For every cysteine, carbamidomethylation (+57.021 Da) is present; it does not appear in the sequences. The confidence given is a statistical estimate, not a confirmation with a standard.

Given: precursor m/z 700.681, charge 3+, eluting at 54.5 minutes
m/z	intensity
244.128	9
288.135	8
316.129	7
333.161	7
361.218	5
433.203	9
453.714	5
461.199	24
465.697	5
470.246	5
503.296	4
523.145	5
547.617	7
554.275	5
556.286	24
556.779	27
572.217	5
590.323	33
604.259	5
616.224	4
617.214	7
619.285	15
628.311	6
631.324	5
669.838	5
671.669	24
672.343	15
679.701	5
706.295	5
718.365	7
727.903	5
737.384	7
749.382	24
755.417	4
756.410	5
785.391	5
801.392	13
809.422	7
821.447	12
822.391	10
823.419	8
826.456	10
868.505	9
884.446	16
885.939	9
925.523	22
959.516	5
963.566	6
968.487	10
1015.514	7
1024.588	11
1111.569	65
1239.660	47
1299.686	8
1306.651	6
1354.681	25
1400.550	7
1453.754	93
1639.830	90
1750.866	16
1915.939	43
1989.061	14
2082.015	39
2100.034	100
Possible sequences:
1. SPFEWVDKPGMVHSAASVR (confident, 99%)
Calculated monoisotopic mass: 2099.0258 Da
Explained intensity: 61%
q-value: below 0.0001
Observed mass: 2099.021 Da
Ion assignments: 361.218 [y3]; 503.296 [y5]; 590.323 [y6]; 826.456 [y8]; 1111.569 [y11]; 556.286 [y11²⁺]; 1239.660 [y12]; 1354.681 [y13]; 1453.754 [y14]; 1639.830 [y15]; 1915.939 [y17]; 671.669 [y18³⁺]; 461.199 [b4]; 809.422 [y8-NH3]; 470.246 [y9-H2O²⁺]; 1750.866 [y16-H2O]; 2100.034 [p]; 244.128 [internal DK]; 288.135 [internal GMV]; 316.129 [internal EW]
Probable co-eluting peptide: RPLEGM[Oxidation]TFQVGILSHSGVR, 3+, precursor 700.71. Ions: 755.417 [y7]; 801.392 [b7]; 925.523 [y9]; 1024.588 [y10]

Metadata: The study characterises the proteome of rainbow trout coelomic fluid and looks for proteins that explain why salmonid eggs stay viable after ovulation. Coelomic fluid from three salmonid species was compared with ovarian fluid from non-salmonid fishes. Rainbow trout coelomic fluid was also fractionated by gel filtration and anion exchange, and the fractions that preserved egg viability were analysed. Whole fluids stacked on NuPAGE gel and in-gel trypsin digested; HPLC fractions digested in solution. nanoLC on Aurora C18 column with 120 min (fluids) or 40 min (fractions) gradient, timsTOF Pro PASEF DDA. The enzyme used for digestion was trypsin. The mass spectrometer used for acquisition was timsTOF Pro.